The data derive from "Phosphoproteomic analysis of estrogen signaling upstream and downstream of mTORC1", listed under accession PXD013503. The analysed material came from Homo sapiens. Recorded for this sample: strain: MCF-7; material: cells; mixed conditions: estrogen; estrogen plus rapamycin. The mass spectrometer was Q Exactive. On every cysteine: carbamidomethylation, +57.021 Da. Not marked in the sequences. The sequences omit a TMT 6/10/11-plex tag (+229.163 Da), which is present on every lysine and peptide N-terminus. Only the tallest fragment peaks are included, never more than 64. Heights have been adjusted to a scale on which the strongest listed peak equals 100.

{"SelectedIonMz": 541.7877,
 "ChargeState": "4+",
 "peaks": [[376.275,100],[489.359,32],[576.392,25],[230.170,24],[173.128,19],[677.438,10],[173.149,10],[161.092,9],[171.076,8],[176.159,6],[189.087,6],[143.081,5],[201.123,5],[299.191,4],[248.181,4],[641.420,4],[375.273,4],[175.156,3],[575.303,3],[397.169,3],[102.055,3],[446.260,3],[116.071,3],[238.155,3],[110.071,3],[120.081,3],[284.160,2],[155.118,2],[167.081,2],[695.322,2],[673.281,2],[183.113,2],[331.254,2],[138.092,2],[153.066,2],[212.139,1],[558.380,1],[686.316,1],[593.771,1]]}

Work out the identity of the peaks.
376.275 y1
489.359 y2
576.392 y3
677.438 y4
397.169 b1
673.281 b3
593.771 b7²⁺
558.380 y3-H2O
446.260 b2-H3PO4
575.303 b3-H3PO4
161.092 TS-CO internal
171.076 TS-H2O internal
173.128 TV-CO internal
183.113 TV-H2O internal
189.087 TS internal
201.123 TV internal
102.055 Imm-E
120.081 Imm-F
230.170 intact tag

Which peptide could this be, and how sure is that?
  S[Phospho]FEERVETTVTSLK: 99%